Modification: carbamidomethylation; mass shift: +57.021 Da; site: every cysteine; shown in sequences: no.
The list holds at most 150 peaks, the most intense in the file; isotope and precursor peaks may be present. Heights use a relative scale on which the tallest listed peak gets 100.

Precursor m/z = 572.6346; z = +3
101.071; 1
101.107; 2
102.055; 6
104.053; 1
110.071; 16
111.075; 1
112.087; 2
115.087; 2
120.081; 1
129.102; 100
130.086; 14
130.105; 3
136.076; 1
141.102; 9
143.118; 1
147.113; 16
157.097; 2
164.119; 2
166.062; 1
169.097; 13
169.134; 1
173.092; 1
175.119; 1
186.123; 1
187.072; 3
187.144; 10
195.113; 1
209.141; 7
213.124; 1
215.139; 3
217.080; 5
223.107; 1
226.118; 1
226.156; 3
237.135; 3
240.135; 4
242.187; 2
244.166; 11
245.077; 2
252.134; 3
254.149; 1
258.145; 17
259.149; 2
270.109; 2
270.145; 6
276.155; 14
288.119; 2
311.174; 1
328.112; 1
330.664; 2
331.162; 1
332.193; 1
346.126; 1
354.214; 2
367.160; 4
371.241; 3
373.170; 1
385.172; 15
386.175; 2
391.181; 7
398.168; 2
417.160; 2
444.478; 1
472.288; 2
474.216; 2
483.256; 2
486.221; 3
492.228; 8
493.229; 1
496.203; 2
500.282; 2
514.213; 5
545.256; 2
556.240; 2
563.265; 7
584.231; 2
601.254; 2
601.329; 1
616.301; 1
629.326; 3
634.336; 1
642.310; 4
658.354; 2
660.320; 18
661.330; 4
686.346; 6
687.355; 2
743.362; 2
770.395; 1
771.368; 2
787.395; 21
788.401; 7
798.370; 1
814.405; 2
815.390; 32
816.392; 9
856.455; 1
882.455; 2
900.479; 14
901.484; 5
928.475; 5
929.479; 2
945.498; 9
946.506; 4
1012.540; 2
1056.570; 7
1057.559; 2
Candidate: TIREEGELKPATDEK
Probability: 99%
Elemental formula: C72H122N20O28 | Monoisotopic mass: 1714.8737 Da | Precursor error: +4.8 ppm | Bond coverage: 13 of 14 | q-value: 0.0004 | Taxon: Clonorchis sinensis | Neutral mass: 1714.882 Da | Order not fixed by the main ion series: T1-I2
Assignments:
101.107 imm(K)
102.055 imm(E)
112.087 imm(R-NH3)
129.102 y1-H2O
130.086 y1-NH3
130.105 y1-H2O+i
147.113 y1
186.123 b3^2
187.144 a2
215.139 b2
252.134 int(PAT-H2O)
258.145 y2-H2O
259.149 y2-H2O+i
270.109 int(ATD-H2O)
270.145 int(PAT)
276.155 y2
288.119 int(ATD)
328.112 int(TDE-H2O)
330.664 y6^2
346.126 int(TDE)
354.214 b3-NH3
371.241 b3
373.170 y3-H2O
385.172 int(PATD)
386.175 int(PATD)+i
391.181 y3
417.160 int(ATDE)
472.288 a4
474.216 y4-H2O
483.256 b4-NH3
492.228 y4
493.229 y4+i
500.282 b4
514.213 int(PATDE)
545.256 y5-H2O
563.265 y5
601.329 a5
629.326 b5
642.310 y6-H2O
658.354 a6
660.320 y6
686.346 b6
687.355 b6+i
770.395 y7-H2O
787.395 a7
788.401 a7+i
798.370 b7-NH3
815.390 b7
816.392 b7+i
900.479 a8
901.484 a8+i
928.475 b8
929.479 b8+i
1012.540 y9-H2O
1056.570 b9

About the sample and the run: Species listed for the study: Rattus norvegicus and Clonorchis sinensis. Sample conditions: time: adult stage. The digesting enzyme was trypsin. Source instrument: LTQ Orbitrap Elite.